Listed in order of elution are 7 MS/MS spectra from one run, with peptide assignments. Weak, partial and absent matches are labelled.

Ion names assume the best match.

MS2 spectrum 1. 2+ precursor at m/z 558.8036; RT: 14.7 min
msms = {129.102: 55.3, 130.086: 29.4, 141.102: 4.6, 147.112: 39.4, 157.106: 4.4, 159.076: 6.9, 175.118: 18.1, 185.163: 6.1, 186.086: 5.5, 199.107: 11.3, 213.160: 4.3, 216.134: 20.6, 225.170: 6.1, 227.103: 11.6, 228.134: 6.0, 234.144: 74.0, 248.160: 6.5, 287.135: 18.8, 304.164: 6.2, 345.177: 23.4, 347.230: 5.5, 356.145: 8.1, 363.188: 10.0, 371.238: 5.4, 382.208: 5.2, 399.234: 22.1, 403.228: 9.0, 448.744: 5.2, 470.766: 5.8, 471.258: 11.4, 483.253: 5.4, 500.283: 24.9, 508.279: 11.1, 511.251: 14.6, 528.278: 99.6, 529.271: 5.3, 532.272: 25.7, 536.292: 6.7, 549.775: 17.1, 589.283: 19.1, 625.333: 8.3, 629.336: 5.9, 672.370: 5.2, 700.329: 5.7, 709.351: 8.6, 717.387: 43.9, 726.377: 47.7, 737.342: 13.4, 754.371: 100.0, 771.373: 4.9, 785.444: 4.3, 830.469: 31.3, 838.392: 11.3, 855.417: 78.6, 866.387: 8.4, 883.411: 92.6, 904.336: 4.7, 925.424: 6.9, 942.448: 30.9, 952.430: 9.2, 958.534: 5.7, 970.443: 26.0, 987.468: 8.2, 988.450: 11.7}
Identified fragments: 175.118 y1; 304.164 y2; 403.228 y3; 532.272 y4; 717.387 y5; 830.469 y6; 958.534 y7; 508.279 y8^2+; 159.076 b2; 287.135 b3; 157.106 y1-H2O; 470.766 y7-H2O^2+; 471.258 y7-NH3^2+; 382.208 b4-H2O
Top hit: TGQIK(+57.02)EVER
Certainty: 0.75
Next best: -
Observed mass: 1115.593 Da

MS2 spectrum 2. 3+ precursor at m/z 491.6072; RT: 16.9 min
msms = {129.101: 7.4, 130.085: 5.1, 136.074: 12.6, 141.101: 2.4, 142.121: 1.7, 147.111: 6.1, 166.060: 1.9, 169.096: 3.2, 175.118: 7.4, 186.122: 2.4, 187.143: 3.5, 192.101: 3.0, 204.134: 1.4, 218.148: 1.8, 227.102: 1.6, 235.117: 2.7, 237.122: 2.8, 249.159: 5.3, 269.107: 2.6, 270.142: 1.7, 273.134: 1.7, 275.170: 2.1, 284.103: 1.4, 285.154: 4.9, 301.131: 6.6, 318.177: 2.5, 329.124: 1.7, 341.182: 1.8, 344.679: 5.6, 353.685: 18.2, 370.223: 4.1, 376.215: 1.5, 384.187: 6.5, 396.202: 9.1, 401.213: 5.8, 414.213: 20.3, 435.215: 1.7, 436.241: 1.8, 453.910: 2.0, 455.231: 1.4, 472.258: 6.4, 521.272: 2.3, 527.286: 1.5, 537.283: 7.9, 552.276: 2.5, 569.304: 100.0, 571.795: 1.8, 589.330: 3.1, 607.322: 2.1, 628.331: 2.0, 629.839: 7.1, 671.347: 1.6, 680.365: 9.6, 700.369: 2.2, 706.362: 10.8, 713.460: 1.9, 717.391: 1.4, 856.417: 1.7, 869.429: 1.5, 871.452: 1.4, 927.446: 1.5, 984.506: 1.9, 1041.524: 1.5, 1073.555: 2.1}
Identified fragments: 147.111 y1; 218.148 y2; 275.170 y3; 376.215 y4; 1073.555 y10; 537.283 y10^2+; 629.839 y11^2+; 680.365 y12^2+; 453.910 y12^3+; 984.506 b8; 628.331 b11^2+; 129.101 y1-H2O; 130.085 y1-NH3; 671.347 y12-H2O^2+; 187.143 a2
Top hit: LTK(+57.02)SDRPELTGAK
Certainty: 0.40
Next best: -
Observed mass: 1471.800 Da

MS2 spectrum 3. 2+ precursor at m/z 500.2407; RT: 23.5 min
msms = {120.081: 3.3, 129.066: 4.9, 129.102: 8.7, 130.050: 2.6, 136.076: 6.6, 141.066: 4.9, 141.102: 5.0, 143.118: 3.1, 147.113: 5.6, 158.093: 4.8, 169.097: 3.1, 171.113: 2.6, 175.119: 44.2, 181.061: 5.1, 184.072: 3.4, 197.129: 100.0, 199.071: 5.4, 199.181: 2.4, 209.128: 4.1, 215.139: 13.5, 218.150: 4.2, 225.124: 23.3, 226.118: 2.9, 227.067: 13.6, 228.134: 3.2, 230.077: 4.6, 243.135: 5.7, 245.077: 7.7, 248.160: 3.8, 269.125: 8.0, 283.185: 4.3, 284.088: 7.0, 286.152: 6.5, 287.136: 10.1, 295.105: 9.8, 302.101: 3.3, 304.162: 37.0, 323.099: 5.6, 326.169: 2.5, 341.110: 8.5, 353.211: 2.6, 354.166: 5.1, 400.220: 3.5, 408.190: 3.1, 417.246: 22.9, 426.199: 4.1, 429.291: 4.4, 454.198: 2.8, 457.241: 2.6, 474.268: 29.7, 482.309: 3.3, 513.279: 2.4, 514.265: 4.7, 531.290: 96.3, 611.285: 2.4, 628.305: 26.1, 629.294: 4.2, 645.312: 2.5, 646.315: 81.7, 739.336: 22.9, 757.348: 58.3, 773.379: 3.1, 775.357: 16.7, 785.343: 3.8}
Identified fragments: 175.119 y1; 304.162 y2; 417.246 y3; 474.268 y4; 531.290 y5; 646.315 y6; 757.348 y7; 243.135 b2; 354.166 b3; 158.093 y1-NH3; 286.152 y2-H2O; 287.136 y2-NH3; 400.220 y3-NH3; 457.241 y4-NH3; 513.279 y5-H2O; 514.265 y5-NH3; 628.305 y6-H2O; 629.294 y6-NH3; 739.336 y7-H2O; 225.124 b2-H2O; 215.139 a2; 326.169 a3; 143.118 internal GL-CO; 171.113 internal GL; 199.071 internal E(-18.01)D-CO; 227.067 internal E(-18.01)D; 228.134 internal GGL; 230.077 internal DGG; 284.088 internal E(-18.01)DG; 341.110 internal E(-18.01)DGG
Top hit: ELE(-18.01)DGGLER
Certainty: 0.75
Next best: ELED(-18.01)GGLER 0.10
Observed mass: 998.467 Da

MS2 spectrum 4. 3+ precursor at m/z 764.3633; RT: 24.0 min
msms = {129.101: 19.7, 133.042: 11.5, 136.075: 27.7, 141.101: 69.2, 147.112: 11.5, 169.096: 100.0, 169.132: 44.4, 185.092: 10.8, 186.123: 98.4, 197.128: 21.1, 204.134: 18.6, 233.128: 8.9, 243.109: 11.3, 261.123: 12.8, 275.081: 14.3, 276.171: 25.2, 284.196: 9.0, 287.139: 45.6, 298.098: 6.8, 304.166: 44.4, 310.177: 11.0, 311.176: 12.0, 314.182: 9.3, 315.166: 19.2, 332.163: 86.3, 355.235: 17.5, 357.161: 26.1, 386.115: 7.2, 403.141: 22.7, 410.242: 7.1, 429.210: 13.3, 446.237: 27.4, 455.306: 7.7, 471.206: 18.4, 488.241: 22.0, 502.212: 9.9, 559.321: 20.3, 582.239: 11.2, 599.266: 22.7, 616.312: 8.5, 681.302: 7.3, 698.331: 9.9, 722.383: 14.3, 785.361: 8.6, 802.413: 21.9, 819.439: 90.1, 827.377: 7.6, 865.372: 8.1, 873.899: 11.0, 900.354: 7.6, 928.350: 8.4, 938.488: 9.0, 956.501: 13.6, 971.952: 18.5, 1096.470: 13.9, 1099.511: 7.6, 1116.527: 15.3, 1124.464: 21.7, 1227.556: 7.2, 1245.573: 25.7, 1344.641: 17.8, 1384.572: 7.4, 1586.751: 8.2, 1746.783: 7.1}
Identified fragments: 147.112 y1; 204.134 y2; 559.321 y5; 722.383 y6; 819.439 y7; 956.501 y8; 1116.527 y9; 1245.573 y10; 1344.641 y11; 1586.751 y13; 1746.783 y14; 873.899 y14^2+; 971.952 y16^2+; 446.237 b3; 785.361 b12^2+; 129.101 y1-H2O; 186.123 y2-H2O; 314.182 y3-H2O; 315.166 y3-NH3; 802.413 y7-NH3; 1099.511 y9-NH3; 1227.556 y10-H2O; 865.372 y14-NH3^2+; 332.163 b2-NH3; 429.210 b3-NH3; 357.161 internal PVC(+57.02); 403.141 internal C(+57.02)NQ; 471.206 internal PVC(+57.02)N; 502.212 internal VC(+57.02)NQ; 599.266 internal PVC(+57.02)NQ; 616.312 internal PYLNQ; 698.331 internal PVC(+57.02)NQV; 133.042 imm C(cam); 136.075 imm Y
Top hit: YK(+57.02)PVC(+57.02)NQVEC(+57.02)HPYLNQGK
Certainty: 0.45
Next best: (+57.02)-YKPVC(+57.02)NQVEC(+57.02)HPYLNQGK 0.30
Observed mass: 2290.068 Da

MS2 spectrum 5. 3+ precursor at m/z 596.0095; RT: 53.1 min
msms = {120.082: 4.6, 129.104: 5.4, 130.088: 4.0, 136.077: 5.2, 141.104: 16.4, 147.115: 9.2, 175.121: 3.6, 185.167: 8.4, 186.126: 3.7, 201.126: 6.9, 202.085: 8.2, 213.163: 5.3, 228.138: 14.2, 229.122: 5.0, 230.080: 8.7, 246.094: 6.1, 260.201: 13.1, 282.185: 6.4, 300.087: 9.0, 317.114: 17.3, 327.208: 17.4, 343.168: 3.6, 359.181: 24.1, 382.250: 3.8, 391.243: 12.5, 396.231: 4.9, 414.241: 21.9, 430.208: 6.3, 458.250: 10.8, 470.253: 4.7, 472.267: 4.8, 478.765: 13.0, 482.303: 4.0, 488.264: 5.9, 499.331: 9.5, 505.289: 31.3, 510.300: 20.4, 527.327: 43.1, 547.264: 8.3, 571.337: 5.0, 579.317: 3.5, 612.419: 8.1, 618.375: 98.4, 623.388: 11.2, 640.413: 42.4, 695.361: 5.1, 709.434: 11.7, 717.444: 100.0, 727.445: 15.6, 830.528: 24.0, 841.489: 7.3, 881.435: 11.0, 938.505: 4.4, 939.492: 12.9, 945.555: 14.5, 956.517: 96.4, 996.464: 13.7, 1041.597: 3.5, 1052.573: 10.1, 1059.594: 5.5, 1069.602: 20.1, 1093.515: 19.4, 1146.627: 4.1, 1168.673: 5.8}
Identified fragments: 147.115 y1; 260.201 y2; 391.243 y3; 505.289 y4; 618.375 y5; 717.444 y6; 830.528 y7; 945.555 y8; 1059.594 y9; 1146.627 y10; 414.241 b3; 527.327 b4; 640.413 b5; 727.445 b6; 841.489 b7; 956.517 b8; 478.765 b8^2+; 1069.602 b9; 1168.673 b10; 129.104 y1-H2O; 130.088 y1-NH3; 488.264 y4-NH3; 1041.597 y9-H2O; 282.185 b2-NH3; 141.104 b2-H2O^2+; 396.231 b3-H2O; 510.300 b4-NH3; 623.388 b5-NH3; 709.434 b6-H2O; 938.505 b8-H2O; 939.492 b8-NH3; 470.253 b8-NH3^2+; 1052.573 b9-NH3; 499.331 a4; 612.419 a5; 185.167 internal LV-CO; 201.126 internal LS; 202.085 internal SN; 213.163 internal LV; 228.138 internal IN; 229.122 internal LD; 230.080 internal ND; 246.094 internal NM; 317.114 internal SND; 327.208 internal VIN; 343.168 internal NDL; 359.181 internal INM; 458.250 internal VINM; 472.267 internal INML
Top hit: K(+57.02)LDILSNDLVINMLK
Certainty: 0.55
Next best: (+57.02)-KLDILSNDLVINMLK 0.35
Observed mass: 1785.007 Da

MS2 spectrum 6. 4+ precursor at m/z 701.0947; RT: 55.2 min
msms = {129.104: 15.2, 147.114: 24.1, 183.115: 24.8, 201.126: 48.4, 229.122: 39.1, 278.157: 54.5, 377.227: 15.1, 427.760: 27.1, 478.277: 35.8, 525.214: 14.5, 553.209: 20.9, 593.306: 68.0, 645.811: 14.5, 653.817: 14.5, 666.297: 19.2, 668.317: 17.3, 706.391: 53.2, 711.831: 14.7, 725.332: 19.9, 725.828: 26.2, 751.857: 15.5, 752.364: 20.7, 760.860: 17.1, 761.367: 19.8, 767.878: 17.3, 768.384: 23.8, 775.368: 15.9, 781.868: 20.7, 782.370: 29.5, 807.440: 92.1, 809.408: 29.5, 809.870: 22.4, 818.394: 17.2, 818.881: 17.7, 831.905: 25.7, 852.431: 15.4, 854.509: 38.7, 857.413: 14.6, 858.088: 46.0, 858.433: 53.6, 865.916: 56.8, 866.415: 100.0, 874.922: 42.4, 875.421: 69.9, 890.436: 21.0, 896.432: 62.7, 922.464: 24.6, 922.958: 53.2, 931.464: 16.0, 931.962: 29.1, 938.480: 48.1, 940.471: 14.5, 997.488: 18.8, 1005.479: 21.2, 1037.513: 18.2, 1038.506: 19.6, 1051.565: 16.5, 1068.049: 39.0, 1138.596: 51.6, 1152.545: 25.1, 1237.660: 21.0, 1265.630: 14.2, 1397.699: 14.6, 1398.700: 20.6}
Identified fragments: 147.114 y1; 278.157 y2; 377.227 y3; 478.277 y4; 593.306 y5; 706.391 y6; 807.440 y7; 938.480 y8; 1051.565 y9; 1138.596 y10; 1237.660 y11; 1397.699 y12; 767.878 y13^2+; 229.122 b2; 666.297 b6; 1005.479 b9; 1265.630 b11; 781.868 b13^2+; 874.922 b15^2+; 931.464 b16^2+; 129.104 y1-H2O; 858.433 b8-H2O; 865.916 b15-H2O^2+; 866.415 b15-NH3^2+; 922.464 b16-H2O^2+; 922.958 b16-NH3^2+; 1038.506 b18-H2O^2+; 1152.545 b20-H2O^2+; 201.126 a2; 768.384 y13^2+ iso1; 782.370 b13^2+ iso1; 875.421 b15^2+ iso1; 931.962 b16^2+ iso1; 1398.700 y12 iso1
Top hit: LDGQDHPLEIFHC(+57.02)VSLMTLDTVMK at M+2
Certainty: 0.99
Next best: -
Molecular formula: C122H195N31O38S3
Intensity explained: 65%
Bond coverage: 16 of 23
Observed mass: 2800.350 Da (M+2 peak)

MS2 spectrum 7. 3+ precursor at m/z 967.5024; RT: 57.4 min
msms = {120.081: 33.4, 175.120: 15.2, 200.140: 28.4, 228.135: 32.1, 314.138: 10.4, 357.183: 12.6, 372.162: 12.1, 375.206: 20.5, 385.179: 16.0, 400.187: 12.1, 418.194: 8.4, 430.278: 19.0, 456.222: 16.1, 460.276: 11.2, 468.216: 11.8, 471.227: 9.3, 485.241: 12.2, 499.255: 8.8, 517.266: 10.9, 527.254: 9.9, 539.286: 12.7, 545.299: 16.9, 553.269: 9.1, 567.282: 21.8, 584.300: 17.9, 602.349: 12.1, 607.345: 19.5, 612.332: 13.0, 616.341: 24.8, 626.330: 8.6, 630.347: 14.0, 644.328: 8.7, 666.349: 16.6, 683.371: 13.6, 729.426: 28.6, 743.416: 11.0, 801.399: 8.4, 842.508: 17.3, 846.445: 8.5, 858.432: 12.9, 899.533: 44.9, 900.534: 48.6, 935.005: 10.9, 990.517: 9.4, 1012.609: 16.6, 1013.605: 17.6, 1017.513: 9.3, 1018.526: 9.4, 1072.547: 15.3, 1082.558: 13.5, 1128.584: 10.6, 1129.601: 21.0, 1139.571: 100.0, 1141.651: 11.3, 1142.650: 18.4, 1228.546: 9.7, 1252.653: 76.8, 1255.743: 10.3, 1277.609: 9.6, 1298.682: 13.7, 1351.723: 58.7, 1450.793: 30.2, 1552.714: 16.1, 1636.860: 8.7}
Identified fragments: no ion series assigned
Top hit: no peptide assigned
Observed mass: 2899.485 Da

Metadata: The sample analysed here came from Mus musculus. Sample details: material: liver; extract: carbamyl-lysine peptide immunoenrichment. Cleavage enzyme: trypsin. Spectra from Orbitrap Fusion Lumos, fragmentation method HCD.